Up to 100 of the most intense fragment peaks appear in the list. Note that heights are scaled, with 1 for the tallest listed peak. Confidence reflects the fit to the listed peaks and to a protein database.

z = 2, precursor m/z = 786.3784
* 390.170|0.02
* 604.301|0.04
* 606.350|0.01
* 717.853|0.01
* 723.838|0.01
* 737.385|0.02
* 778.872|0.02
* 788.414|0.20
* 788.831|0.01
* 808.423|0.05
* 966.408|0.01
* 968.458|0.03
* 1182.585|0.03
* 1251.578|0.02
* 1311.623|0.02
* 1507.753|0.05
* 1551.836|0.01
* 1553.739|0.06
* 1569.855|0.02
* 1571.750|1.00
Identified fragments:
- 390.170: b3
- 604.301: b4
- 606.350: y6
- 737.385: y7
- 808.423: y8
- 966.408: b7
- 968.458: y9
- 1182.585: y10
- 1251.578: b10
- 1311.623: y11
- 1571.750: parent
Potential peptides:
- M(+15.99)LEK(+86.04)C(+57.02)AMTALSSK 40%
- another sequence or form 60%

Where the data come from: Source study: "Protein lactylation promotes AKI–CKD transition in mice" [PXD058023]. Source species: Mus musculus. For digestion, trypsin was used. MS/MS acquired on timsTOF Pro. Peaks come from MaxQuant's processed lists, in which most multiply charged fragments are given as 1+.